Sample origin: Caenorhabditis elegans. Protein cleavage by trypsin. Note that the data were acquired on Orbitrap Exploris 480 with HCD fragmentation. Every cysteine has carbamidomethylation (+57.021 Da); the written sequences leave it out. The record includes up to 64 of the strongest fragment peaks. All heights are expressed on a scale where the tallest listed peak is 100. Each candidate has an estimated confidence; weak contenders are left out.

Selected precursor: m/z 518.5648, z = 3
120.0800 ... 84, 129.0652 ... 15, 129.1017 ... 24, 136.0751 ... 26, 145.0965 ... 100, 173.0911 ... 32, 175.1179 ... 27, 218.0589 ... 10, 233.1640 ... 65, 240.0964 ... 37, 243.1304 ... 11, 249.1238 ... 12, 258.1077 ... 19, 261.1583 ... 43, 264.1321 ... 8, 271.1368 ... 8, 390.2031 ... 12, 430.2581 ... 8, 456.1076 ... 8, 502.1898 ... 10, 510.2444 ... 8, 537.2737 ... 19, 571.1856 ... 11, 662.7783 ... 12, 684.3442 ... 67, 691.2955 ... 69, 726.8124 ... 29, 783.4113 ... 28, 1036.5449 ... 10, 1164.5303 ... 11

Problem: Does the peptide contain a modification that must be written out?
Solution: No, none to report.

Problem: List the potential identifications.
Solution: {"TAGCEDHVFTFNR": 0.99}

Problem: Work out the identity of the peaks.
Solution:
y1 175.12
y4 537.27
y5 684.34
y6 783.41
y9 1164.53
y10^2 662.78
y11^2 691.30
y12^2 726.81
b2 173.09
a2 145.10
AG internal 129.07
GC internal 218.06
FT internal 249.12
imm F 120.08

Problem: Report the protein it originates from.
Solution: Beta-lactamase-related domain-containing protein (lact-5, Q18384), residues 400 to 412.

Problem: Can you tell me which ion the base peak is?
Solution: At m/z 145.0965: a2, corresponding to the first 2 residues (TA), charge 1+, minus CO.

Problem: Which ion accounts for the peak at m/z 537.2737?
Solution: The signal at m/z 537.2737 is annotated y4: the last 4 residues (TFNR), charge 1+.

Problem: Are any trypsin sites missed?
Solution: Zero missed sites.